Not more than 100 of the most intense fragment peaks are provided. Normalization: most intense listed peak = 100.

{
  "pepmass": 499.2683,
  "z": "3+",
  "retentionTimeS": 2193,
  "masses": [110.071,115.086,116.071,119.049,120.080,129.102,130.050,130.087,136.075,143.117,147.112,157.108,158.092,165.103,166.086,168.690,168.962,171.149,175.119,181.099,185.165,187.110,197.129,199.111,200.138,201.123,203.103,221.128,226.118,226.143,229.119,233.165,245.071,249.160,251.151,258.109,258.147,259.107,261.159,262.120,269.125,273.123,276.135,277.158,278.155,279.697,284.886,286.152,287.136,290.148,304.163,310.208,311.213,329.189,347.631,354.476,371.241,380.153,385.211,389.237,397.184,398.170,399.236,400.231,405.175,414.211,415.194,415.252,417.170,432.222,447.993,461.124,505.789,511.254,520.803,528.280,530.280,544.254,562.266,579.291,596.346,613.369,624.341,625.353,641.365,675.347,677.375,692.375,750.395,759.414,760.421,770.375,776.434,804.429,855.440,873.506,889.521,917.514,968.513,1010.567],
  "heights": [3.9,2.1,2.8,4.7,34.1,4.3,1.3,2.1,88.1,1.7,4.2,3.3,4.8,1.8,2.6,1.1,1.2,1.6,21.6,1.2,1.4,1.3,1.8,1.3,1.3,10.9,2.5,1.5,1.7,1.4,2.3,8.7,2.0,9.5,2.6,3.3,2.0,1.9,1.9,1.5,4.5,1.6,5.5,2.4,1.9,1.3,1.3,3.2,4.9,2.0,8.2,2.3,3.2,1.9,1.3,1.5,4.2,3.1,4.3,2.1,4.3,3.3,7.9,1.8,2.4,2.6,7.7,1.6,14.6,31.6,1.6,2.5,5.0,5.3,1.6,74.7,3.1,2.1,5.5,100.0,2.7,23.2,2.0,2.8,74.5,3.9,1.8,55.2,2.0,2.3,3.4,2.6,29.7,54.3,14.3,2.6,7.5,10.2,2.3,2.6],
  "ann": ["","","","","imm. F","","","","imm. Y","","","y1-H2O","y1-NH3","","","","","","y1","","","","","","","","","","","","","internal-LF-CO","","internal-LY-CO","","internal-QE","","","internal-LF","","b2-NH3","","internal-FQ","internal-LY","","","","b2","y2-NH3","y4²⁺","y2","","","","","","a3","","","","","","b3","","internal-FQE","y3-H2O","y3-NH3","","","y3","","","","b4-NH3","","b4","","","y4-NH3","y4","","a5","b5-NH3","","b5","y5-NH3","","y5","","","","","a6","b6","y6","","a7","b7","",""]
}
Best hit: REIELYLFQER
Estimated confidence: high, 99%
Alternative assignments: none
Formula: C68H106N18O20 | Bond coverage: 9 of 10 | From protein: Protein ref(2)P (ref(2)P, P14199) | Protein positions: 35-45 | Taxon: Drosophila melanogaster | Order taken from the database: R1-E2

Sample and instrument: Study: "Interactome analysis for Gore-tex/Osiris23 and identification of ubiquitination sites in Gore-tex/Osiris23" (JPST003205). The sample was taken from Drosophila melanogaster. Sample conditions: strain: Schneider 2 (S2) cells; material: cultured cells; medium: Sf-900II serum-free medium. The sample was digested using trypsin.